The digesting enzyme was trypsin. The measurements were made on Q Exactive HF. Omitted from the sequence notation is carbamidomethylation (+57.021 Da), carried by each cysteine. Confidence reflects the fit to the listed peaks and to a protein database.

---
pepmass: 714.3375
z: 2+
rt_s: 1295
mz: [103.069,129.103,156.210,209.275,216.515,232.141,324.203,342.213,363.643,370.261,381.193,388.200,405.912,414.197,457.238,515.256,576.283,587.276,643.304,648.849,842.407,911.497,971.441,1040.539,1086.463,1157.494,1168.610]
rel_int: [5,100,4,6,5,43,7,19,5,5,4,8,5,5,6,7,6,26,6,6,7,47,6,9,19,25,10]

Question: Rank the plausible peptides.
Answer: AAKADEEPTPADGR (prob. 0.90)

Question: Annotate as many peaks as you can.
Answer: 232.141 = y2 +GR, 515.256 = y5 +PAD, 842.407 = y8 +EPT, 971.441 = y9 +E, 1086.463 = y10 +D, 1157.494 = y11 +A, 643.304 = y12++ +K, 342.213 = b4, 457.238 = b5 +D, 324.203 = b4-H2O
Probable second peptide in the scan: MKQEPVKPEEGR [z=2] - 388.200 = b3, 587.276 = y5, 911.497 = y8, 1040.539 = y9